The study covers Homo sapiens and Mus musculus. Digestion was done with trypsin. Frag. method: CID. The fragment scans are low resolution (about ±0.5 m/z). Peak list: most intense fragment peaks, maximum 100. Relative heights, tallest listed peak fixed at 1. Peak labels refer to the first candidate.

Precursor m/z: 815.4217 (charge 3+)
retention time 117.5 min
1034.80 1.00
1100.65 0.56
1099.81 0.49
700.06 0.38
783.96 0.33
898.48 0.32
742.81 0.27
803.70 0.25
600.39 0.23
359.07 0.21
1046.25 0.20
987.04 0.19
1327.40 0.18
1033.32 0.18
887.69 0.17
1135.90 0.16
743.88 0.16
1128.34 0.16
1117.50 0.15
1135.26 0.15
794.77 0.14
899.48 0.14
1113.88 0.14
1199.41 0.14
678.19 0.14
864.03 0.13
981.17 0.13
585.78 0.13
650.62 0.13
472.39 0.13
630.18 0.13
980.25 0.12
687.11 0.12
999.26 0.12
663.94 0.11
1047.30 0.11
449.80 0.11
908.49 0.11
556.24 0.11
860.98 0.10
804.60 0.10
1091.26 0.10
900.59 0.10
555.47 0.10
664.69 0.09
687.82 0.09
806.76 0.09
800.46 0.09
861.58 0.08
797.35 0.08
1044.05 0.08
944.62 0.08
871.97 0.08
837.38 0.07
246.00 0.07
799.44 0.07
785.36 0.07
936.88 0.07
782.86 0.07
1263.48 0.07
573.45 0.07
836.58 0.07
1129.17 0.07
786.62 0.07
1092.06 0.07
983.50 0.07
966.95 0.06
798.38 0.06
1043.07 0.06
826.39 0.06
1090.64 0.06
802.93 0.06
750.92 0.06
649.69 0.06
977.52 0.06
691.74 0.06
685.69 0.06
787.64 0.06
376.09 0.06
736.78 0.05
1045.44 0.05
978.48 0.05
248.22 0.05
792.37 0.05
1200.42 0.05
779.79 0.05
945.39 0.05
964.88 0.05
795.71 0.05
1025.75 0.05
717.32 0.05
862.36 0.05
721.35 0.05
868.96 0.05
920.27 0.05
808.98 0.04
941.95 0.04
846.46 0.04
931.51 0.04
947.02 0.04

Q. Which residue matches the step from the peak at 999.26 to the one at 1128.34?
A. The difference is 129.08, which corresponds to glutamate (E), residue mass 129.04.

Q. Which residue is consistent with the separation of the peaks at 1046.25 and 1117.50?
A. The distance between the peaks is 71.25, which fits the residue mass of alanine (A), 71.04.

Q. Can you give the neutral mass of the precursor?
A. Neutral mass = 3 × (m/z − 1.00728) = 2443.243 Da.

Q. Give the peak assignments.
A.
* 246.00 = y2
* 359.07 = y3
* 556.24 = y5-NH3
* 630.18 = y6
* 687.11 = y7
* 700.06 = b11++
* 898.48 = b6
* 899.48 = b6 isotope
* 987.04 = b17++
* 999.26 = b7
* 1034.80 = b18-H2O++
* 1046.25 = y10
* 1047.30 = y10 isotope
* 1099.81 = b19++
* 1117.50 = y11
* 1128.34 = b8
* 1129.17 = b8 isotope
* 1135.90 = b20++
* 1199.41 = b9
* 1200.42 = b9 isotope
* 1327.40 = b10

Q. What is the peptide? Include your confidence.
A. (tmt)-NVQLDVTEAQADDEGGTLIAR
Confidence: 99%

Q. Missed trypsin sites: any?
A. Missed sites: 0.

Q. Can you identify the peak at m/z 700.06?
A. m/z 700.06: b11++, the first 11 residues (NVQLDVTEAQA), charge 2+.

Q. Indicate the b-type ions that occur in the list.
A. b6, b7, b8, b9, b10, b11, b17, b19 and b20.

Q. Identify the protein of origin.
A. Zinc finger FYVE domain-containing protein 1 (Zfyve1, Q810J8, Mus musculus), residues 659 to 679.